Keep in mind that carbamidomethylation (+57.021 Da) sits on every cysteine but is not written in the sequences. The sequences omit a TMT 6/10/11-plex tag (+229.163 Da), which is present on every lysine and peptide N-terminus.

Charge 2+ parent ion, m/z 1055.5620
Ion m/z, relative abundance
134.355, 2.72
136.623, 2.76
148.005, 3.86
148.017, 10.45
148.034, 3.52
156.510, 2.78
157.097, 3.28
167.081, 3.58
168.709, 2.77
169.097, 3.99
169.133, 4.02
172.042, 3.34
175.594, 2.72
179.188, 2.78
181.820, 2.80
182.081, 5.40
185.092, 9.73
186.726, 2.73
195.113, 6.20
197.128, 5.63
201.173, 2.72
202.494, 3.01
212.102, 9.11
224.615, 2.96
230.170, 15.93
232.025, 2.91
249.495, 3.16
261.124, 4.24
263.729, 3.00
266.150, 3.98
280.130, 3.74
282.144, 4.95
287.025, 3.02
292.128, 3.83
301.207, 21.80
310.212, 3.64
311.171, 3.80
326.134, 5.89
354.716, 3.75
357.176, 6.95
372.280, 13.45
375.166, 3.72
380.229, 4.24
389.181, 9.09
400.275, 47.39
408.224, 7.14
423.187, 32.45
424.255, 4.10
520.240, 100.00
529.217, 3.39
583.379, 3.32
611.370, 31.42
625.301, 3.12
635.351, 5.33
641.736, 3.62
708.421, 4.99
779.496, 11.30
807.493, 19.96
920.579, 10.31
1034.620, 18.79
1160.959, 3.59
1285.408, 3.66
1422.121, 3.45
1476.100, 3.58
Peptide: AVPNPVINPYQPAPPSGY (confidence 0.99)
Mods: only the fixed ones; Formula: C96[13C]4H149N22[15N]O27; Precursor mass error: -0.2 ppm; Share of listed intensity explained: 80%; Bonds covered: 11 of 17; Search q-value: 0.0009; Source protein: Polyadenylate-binding protein 1 (Pabpc1, P29341); Protein positions: 391-408; Species: Mus musculus; Measured neutral mass: 2109.109 Da; Cleavage: one end was not made by the enzyme
Peak identities:
ion	m/z
int PS-CO	157.097
int PS-H2O	167.081
int PA	169.097
int VP-CO	169.133
y1+	182.081
int PS	185.092
int PP	195.113
int VP	197.128
int PN	212.102
whole tag	230.170
int PY	261.124
int PAP	266.150
int PPS	282.144
int YQ	292.128
b1+	301.207
int PVI	310.212
int VPN	311.171
y3+	326.134
a2+	372.280
int NPY	375.166
int PYQ	389.181
b2+	400.275
int VPNP	408.224
y4+	423.187
int NPVI	424.255
y5+	520.240
a4+	583.379
b4+	611.370
int PNPVIN	635.351
b5+	708.421
a6+	779.496
b6+	807.493
b7+	920.579
b8+	1034.620

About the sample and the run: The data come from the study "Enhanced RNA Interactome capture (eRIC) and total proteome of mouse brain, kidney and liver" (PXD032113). The origin of the sample is Mus musculus. Experimental condition: strain: C57BL/6J; genotype: wild type. The digest was prepared with trypsin. The instrument was Orbitrap Fusion Lumos.